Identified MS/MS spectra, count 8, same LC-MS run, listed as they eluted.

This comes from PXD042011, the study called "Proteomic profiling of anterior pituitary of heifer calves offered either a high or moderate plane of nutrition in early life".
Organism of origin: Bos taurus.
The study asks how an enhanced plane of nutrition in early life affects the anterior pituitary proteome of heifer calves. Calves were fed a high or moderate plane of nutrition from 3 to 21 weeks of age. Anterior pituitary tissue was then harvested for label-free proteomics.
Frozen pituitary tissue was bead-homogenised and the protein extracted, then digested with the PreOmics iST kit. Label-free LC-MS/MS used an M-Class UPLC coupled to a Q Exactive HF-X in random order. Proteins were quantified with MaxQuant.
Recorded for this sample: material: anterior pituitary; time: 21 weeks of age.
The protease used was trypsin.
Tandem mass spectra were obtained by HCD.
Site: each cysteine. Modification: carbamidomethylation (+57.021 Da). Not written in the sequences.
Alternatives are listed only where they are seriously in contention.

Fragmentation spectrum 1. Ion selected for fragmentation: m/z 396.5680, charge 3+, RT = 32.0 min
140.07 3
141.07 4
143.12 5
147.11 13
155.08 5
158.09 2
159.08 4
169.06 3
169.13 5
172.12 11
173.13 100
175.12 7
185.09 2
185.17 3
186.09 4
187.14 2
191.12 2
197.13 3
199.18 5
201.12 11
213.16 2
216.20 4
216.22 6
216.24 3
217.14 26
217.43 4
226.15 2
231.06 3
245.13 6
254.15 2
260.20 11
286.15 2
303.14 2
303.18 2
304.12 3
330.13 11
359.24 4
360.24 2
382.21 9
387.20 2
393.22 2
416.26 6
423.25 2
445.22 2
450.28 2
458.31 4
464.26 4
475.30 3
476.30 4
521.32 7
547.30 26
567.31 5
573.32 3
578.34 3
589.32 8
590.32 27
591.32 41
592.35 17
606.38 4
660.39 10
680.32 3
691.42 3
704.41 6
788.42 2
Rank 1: QTIGPVAAFRK
Estimated probability: 90%
Modified residues: none
Elemental formula: C54H90N16O14
Mass error: -0.1 ppm
Bond coverage: 6 of 10
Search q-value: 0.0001
Organism: Bos taurus
Order not fixed by the main ion series: Q1-I3, G4-P5, F9-R10
Peak identities:
140.07 3 n/a
141.07 4 n/a
143.12 5 n/a
147.11 13 y1
155.08 5 n/a
158.09 2 n/a
159.08 4 n/a
169.06 3 n/a
169.13 5 n/a
172.12 11 n/a
173.13 100 n/a
175.12 7 n/a
185.09 2 n/a
185.17 3 n/a
186.09 4 n/a
187.14 2 n/a
191.12 2 n/a
197.13 3 n/a
199.18 5 n/a
201.12 11 n/a
213.16 2 n/a
216.20 4 n/a
216.22 6 n/a
216.24 3 n/a
217.14 26 n/a
217.43 4 n/a
226.15 2 n/a
231.06 3 n/a
245.13 6 n/a
254.15 2 n/a
260.20 11 n/a
286.15 2 n/a
303.14 2 n/a
303.18 2 n/a
304.12 3 n/a
330.13 11 n/a
359.24 4 n/a
360.24 2 n/a
382.21 9 b4-H2O
387.20 2 n/a
393.22 2 n/a
416.26 6 n/a
423.25 2 y8++
445.22 2 n/a
450.28 2 y3
458.31 4 n/a
464.26 4 n/a
475.30 3 n/a
476.30 4 n/a
521.32 7 y4
547.30 26 n/a
567.31 5 n/a
573.32 3 n/a
578.34 3 b6-H2O
589.32 8 n/a
590.32 27 n/a
591.32 41 n/a
592.35 17 y5
606.38 4 n/a
660.39 10 n/a
680.32 3 n/a
691.42 3 y6
704.41 6 n/a
788.42 2 n/a

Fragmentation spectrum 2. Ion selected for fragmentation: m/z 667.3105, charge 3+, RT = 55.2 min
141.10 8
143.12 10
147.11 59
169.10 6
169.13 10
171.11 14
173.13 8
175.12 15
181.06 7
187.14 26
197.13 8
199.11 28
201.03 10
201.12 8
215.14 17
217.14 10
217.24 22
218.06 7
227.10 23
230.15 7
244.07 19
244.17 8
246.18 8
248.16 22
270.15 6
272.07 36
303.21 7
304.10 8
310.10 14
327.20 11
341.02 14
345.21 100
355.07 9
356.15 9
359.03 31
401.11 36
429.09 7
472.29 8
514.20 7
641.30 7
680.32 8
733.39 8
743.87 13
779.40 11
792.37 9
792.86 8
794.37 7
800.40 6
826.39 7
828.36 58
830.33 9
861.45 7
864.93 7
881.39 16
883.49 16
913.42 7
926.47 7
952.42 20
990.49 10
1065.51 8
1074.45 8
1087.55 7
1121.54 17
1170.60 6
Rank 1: [Gln->pyro-Glu]-QCELCRPFFYRDPTK
Estimated probability: 99%
Modified residues: cyclisation to pyroglutamate on the N-terminus
Elemental formula: C89H130N24O25S2
Mass error: +0.8 ppm
Bond coverage: 9 of 14
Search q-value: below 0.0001
Order not fixed by the main ion series: Q1-C2, C5-R6, P7-F8, Y10-D12
Peak identities:
141.10 8 n/a
143.12 10 n/a
147.11 59 y1
169.10 6 n/a
169.13 10 n/a
171.11 14 int. PT-CO
173.13 8 n/a
175.12 15 n/a
181.06 7 n/a
187.14 26 n/a
197.13 8 n/a
199.11 28 int. PT
201.03 10 n/a
201.12 8 n/a
215.14 17 n/a
217.14 10 n/a
217.24 22 n/a
218.06 7 n/a
227.10 23 n/a
230.15 7 y2-H2O
244.07 19 a2
244.17 8 n/a
246.18 8 n/a
248.16 22 y2
270.15 6 n/a
272.07 36 b2
303.21 7 n/a
304.10 8 n/a
310.10 14 n/a
327.20 11 y3-H2O
341.02 14 n/a
345.21 100 y3
355.07 9 n/a
356.15 9 n/a
359.03 31 n/a
401.11 36 b3
429.09 7 n/a
472.29 8 n/a
514.20 7 b4
641.30 7 n/a
680.32 8 n/a
733.39 8 n/a
743.87 13 y11++
779.40 11 y6
792.37 9 n/a
792.86 8 n/a
794.37 7 n/a
800.40 6 y12++
826.39 7 n/a
828.36 58 b12++
830.33 9 b6
861.45 7 n/a
864.93 7 y13++
881.39 16 n/a
883.49 16 n/a
913.42 7 n/a
926.47 7 y7
952.42 20 n/a
990.49 10 n/a
1065.51 8 n/a
1074.45 8 b8
1087.55 7 n/a
1121.54 17 n/a
1170.60 6 y9

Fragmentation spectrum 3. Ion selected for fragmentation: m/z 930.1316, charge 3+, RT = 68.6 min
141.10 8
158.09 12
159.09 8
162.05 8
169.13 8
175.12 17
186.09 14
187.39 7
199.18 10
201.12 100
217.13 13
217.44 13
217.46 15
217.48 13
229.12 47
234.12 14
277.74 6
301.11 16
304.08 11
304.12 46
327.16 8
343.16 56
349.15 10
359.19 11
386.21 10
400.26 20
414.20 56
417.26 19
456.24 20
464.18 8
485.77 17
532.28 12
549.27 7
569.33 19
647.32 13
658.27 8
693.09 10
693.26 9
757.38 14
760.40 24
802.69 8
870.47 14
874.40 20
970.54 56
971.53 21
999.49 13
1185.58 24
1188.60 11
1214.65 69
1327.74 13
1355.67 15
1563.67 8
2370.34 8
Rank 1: DINAYNGEEPTEKLPFPIIDDKNR
Estimated probability: 90%
Modified residues: none
Elemental formula: C123H190N32O42
Mass error: +0.5 ppm
Bond coverage: 11 of 23
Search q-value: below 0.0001
Organism: Bos taurus
Order not fixed by the main ion series: D1-I2, Y5-K13, P15-F16, P17-I18, K22-N23
Peak identities:
141.10 8 n/a
158.09 12 y1-NH3
159.09 8 n/a
162.05 8 n/a
169.13 8 n/a
175.12 17 y1
186.09 14 int. NA
187.39 7 n/a
199.18 10 n/a
201.12 100 a2
217.13 13 n/a
217.44 13 n/a
217.46 15 n/a
217.48 13 n/a
229.12 47 b2
234.12 14 n/a
277.74 6 n/a
301.11 16 int. NGE
304.08 11 n/a
304.12 46 n/a
327.16 8 n/a
343.16 56 b3
349.15 10 int. NAY
359.19 11 int. TEK
386.21 10 a4
400.26 20 n/a
414.20 56 b4
417.26 19 y3
456.24 20 int. PTEK
464.18 8 n/a
485.77 17 y8++
532.28 12 y4
549.27 7 n/a
569.33 19 int. PTEKL
647.32 13 y5
658.27 8 n/a
693.09 10 n/a
693.26 9 n/a
757.38 14 n/a
760.40 24 y6
802.69 8 n/a
870.47 14 n/a
874.40 20 n/a
970.54 56 y8
971.53 21 n/a
999.49 13 n/a
1185.58 24 n/a
1188.60 11 n/a
1214.65 69 y10
1327.74 13 y11
1355.67 15 n/a
1563.67 8 n/a
2370.34 8 n/a

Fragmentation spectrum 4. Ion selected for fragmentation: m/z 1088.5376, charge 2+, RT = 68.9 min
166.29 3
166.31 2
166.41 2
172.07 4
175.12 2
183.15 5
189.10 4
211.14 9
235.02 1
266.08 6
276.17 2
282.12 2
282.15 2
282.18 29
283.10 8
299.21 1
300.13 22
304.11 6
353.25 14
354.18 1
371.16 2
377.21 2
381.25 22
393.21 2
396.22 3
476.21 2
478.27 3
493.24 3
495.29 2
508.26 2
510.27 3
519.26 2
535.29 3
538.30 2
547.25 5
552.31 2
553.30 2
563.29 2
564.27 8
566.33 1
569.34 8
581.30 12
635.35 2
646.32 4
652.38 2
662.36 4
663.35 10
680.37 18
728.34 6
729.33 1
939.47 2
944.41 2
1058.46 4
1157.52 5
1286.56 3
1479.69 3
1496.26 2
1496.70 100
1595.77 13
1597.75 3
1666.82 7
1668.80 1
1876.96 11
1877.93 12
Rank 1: NGQPLAVPLEVNSEGYMTTR
Estimated probability: 99%
Modified residues: none
Elemental formula: C93H150N26O32S
Mass error: -1.1 ppm
Bond coverage: 14 of 19
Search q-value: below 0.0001
Organism: Bos taurus
Order not fixed by the main ion series: N1-G2, P4-L5, P8-L9, S13-E14, G15-Y16
Peak identities:
166.29 3 n/a
166.31 2 n/a
166.41 2 n/a
172.07 4 b2
175.12 2 y1
183.15 5 int. PL-CO
189.10 4 n/a
211.14 9 int. PL
235.02 1 n/a
266.08 6 n/a
276.17 2 y2
282.12 2 b3-H2O
282.15 2 n/a
282.18 29 int. PLA
283.10 8 b3-NH3
299.21 1 n/a
300.13 22 b3
304.11 6 n/a
353.25 14 n/a
354.18 1 n/a
371.16 2 n/a
377.21 2 y3
381.25 22 int. PLAV
393.21 2 n/a
396.22 3 int. GQPL
476.21 2 n/a
478.27 3 n/a
493.24 3 b5-NH3
495.29 2 n/a
508.26 2 y4
510.27 3 b5
519.26 2 n/a
535.29 3 n/a
538.30 2 n/a
547.25 5 n/a
552.31 2 n/a
553.30 2 n/a
563.29 2 b6-H2O
564.27 8 b6-NH3
566.33 1 n/a
569.34 8 n/a
581.30 12 b6
635.35 2 n/a
646.32 4 n/a
652.38 2 a7
662.36 4 b7-H2O
663.35 10 b7-NH3
680.37 18 b7
728.34 6 y6
729.33 1 n/a
939.47 2 n/a
944.41 2 y8
1058.46 4 y9
1157.52 5 y10
1286.56 3 y11
1479.69 3 y13-NH3
1496.26 2 n/a
1496.70 100 y13
1595.77 13 y14
1597.75 3 n/a
1666.82 7 y15
1668.80 1 b16
1876.96 11 y17
1877.93 12 n/a

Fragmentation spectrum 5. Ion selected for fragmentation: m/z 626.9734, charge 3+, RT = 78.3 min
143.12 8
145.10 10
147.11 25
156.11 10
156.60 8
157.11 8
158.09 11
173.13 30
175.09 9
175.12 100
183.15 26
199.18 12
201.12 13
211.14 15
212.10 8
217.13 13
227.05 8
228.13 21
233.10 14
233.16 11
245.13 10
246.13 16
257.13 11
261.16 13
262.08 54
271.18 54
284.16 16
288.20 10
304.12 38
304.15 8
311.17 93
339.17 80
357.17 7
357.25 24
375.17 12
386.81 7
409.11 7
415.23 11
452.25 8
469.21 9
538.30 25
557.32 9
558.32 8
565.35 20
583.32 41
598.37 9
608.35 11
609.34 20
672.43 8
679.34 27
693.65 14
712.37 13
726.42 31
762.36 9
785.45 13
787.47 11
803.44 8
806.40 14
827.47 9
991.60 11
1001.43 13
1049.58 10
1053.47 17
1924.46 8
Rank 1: TCLFPFGLHCTGMPIK
Estimated probability: 90%
Modified residues: only the fixed ones
Elemental formula: C85H131N21O21S3
Mass error: -0.4 ppm
Bond coverage: 5 of 15
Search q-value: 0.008
Organism: Bos taurus
Order not fixed by the main ion series: T1-C2, P5-M13, P14-I15
Peak identities:
143.12 8 n/a
145.10 10 n/a
147.11 25 y1
156.11 10 n/a
156.60 8 n/a
157.11 8 n/a
158.09 11 n/a
173.13 30 n/a
175.09 9 n/a
175.12 100 n/a
183.15 26 n/a
199.18 12 n/a
201.12 13 n/a
211.14 15 n/a
212.10 8 n/a
217.13 13 n/a
227.05 8 n/a
228.13 21 n/a
233.10 14 n/a
233.16 11 n/a
245.13 10 n/a
246.13 16 n/a
257.13 11 n/a
261.16 13 n/a
262.08 54 b2
271.18 54 n/a
284.16 16 n/a
288.20 10 n/a
304.12 38 n/a
304.15 8 n/a
311.17 93 n/a
339.17 80 n/a
357.17 7 n/a
357.25 24 y3
375.17 12 b3
386.81 7 n/a
409.11 7 n/a
415.23 11 n/a
452.25 8 n/a
469.21 9 n/a
538.30 25 n/a
557.32 9 n/a
558.32 8 n/a
565.35 20 n/a
583.32 41 n/a
598.37 9 n/a
608.35 11 n/a
609.34 20 n/a
672.43 8 n/a
679.34 27 y12++
693.65 14 n/a
712.37 13 n/a
726.42 31 n/a
762.36 9 n/a
785.45 13 n/a
787.47 11 n/a
803.44 8 n/a
806.40 14 n/a
827.47 9 n/a
991.60 11 n/a
1001.43 13 n/a
1049.58 10 n/a
1053.47 17 n/a
1924.46 8 n/a

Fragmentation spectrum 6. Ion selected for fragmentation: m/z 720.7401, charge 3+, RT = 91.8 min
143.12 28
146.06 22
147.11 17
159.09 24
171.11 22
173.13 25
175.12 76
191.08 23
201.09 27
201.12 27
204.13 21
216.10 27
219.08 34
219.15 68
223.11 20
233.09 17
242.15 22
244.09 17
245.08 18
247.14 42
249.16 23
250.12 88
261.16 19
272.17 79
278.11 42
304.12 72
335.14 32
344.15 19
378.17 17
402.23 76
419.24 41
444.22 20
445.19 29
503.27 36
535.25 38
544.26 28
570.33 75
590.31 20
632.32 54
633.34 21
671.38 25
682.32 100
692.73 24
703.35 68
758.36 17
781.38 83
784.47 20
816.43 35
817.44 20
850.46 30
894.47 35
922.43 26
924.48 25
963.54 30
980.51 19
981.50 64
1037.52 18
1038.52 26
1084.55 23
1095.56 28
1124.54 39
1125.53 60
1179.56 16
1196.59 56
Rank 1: RQATTIIADNIIFLSDQIK
Estimated probability: 90%
Modified residues: none
Elemental formula: C96H162N26O30
Mass error: +1.6 ppm
Bond coverage: 8 of 18
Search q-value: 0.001
Organism: Bos taurus
Order not fixed by the main ion series: R1-I6, A8-N10, F13-L14, D16-I18
Peak identities:
143.12 28 n/a
146.06 22 n/a
147.11 17 y1
159.09 24 n/a
171.11 22 n/a
173.13 25 n/a
175.12 76 n/a
191.08 23 n/a
201.09 27 n/a
201.12 27 n/a
204.13 21 n/a
216.10 27 n/a
219.08 34 n/a
219.15 68 n/a
223.11 20 n/a
233.09 17 n/a
242.15 22 n/a
244.09 17 n/a
245.08 18 n/a
247.14 42 n/a
249.16 23 n/a
250.12 88 n/a
261.16 19 n/a
272.17 79 n/a
278.11 42 n/a
304.12 72 n/a
335.14 32 n/a
344.15 19 n/a
378.17 17 n/a
402.23 76 n/a
419.24 41 b8-H2O++
444.22 20 n/a
445.19 29 n/a
503.27 36 y4
535.25 38 n/a
544.26 28 n/a
570.33 75 n/a
590.31 20 y5
632.32 54 n/a
633.34 21 n/a
671.38 25 b6
682.32 100 n/a
692.73 24 n/a
703.35 68 n/a
758.36 17 n/a
781.38 83 n/a
784.47 20 b7
816.43 35 n/a
817.44 20 n/a
850.46 30 y7
894.47 35 n/a
922.43 26 n/a
924.48 25 n/a
963.54 30 y8
980.51 19 n/a
981.50 64 n/a
1037.52 18 n/a
1038.52 26 n/a
1084.55 23 b10
1095.56 28 n/a
1124.54 39 n/a
1125.53 60 n/a
1179.56 16 n/a
1196.59 56 n/a

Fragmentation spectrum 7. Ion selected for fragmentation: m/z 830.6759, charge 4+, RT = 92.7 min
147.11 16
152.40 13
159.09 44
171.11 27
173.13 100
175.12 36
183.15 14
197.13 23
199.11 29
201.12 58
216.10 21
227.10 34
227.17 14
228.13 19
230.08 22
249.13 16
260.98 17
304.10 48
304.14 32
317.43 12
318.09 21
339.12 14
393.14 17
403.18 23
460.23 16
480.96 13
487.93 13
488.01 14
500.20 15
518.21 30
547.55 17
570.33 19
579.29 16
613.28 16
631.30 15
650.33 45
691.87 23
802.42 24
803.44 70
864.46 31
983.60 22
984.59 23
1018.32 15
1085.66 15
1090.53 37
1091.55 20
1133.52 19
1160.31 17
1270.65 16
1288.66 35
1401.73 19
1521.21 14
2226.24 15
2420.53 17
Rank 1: TVDSDIPLVLVSGNHDVGNVPTPETIAEFQR
Estimated probability: 90%
Modified residues: none
Elemental formula: C145H231N39O50
Mass error: +0.4 ppm
Bond coverage: 9 of 30
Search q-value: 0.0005
Organism: Bos taurus
Order not fixed by the main ion series: T1-V2, D3-S4, P7-V20, P21-E24, T25-I26, E28-Q30
Peak identities:
147.11 16 n/a
152.40 13 n/a
159.09 44 n/a
171.11 27 n/a
173.13 100 a2
175.12 36 y1
183.15 14 n/a
197.13 23 n/a
199.11 29 n/a
201.12 58 b2
216.10 21 n/a
227.10 34 n/a
227.17 14 n/a
228.13 19 n/a
230.08 22 n/a
249.13 16 n/a
260.98 17 n/a
304.10 48 n/a
304.14 32 n/a
317.43 12 n/a
318.09 21 n/a
339.12 14 n/a
393.14 17 n/a
403.18 23 b4
460.23 16 n/a
480.96 13 n/a
487.93 13 n/a
488.01 14 n/a
500.20 15 b5-H2O
518.21 30 b5
547.55 17 n/a
570.33 19 n/a
579.29 16 y4
613.28 16 b6-H2O
631.30 15 b6
650.33 45 y5
691.87 23 n/a
802.42 24 n/a
803.44 70 n/a
864.46 31 y7
983.60 22 n/a
984.59 23 n/a
1018.32 15 n/a
1085.66 15 n/a
1090.53 37 n/a
1091.55 20 n/a
1133.52 19 n/a
1160.31 17 n/a
1270.65 16 y11-H2O
1288.66 35 y11
1401.73 19 y26++
1521.21 14 n/a
2226.24 15 n/a
2420.53 17 n/a

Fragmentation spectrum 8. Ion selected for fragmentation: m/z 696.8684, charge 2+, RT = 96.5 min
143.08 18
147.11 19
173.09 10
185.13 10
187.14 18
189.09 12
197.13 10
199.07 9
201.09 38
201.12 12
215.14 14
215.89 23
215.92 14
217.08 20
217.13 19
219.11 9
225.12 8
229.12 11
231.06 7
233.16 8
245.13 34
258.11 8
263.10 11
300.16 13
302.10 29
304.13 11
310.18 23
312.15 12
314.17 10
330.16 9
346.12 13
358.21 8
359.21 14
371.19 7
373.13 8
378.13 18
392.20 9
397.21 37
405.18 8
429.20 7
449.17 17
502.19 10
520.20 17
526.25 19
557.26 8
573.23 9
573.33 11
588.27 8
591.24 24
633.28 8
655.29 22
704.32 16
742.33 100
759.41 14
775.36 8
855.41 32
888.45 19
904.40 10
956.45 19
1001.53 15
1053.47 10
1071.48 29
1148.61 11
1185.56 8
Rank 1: FPFIEWTIPSR
Estimated probability: 90%
Modified residues: none
Elemental formula: C69H97N15O16
Mass error: -1.1 ppm
Bond coverage: 6 of 10
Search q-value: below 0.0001
Organism: Bos taurus
Order not fixed by the main ion series: F1-P2, T7-I8, P9-R11
Peak identities:
143.08 18 n/a
147.11 19 n/a
173.09 10 n/a
185.13 10 n/a
187.14 18 n/a
189.09 12 n/a
197.13 10 n/a
199.07 9 n/a
201.09 38 n/a
201.12 12 n/a
215.14 14 n/a
215.89 23 n/a
215.92 14 n/a
217.08 20 n/a
217.13 19 a2
219.11 9 n/a
225.12 8 n/a
229.12 11 n/a
231.06 7 n/a
233.16 8 n/a
245.13 34 b2
258.11 8 n/a
263.10 11 n/a
300.16 13 n/a
302.10 29 n/a
304.13 11 n/a
310.18 23 n/a
312.15 12 n/a
314.17 10 n/a
330.16 9 n/a
346.12 13 n/a
358.21 8 n/a
359.21 14 y3
371.19 7 n/a
373.13 8 n/a
378.13 18 n/a
392.20 9 b3
397.21 37 n/a
405.18 8 n/a
429.20 7 n/a
449.17 17 n/a
502.19 10 n/a
520.20 17 n/a
526.25 19 n/a
557.26 8 n/a
573.23 9 n/a
573.33 11 y5
588.27 8 n/a
591.24 24 n/a
633.28 8 n/a
655.29 22 n/a
704.32 16 n/a
742.33 100 n/a
759.41 14 y6
775.36 8 n/a
855.41 32 n/a
888.45 19 y7
904.40 10 n/a
956.45 19 n/a
1001.53 15 y8
1053.47 10 n/a
1071.48 29 n/a
1148.61 11 y9
1185.56 8 n/a
Likely interfering peptide: AAFDDAIAELDTLSEESYK (3+, m/z 696.66): b2 143.08, y1 147.11, y2 310.18, y3 397.21, b4 405.18, b5 520.20, y4 526.25, b6 591.24, y5 655.29, b7 704.32, y6 742.33, b8 775.36, y7 855.41, b9 904.40, y8 956.45, y9 1071.48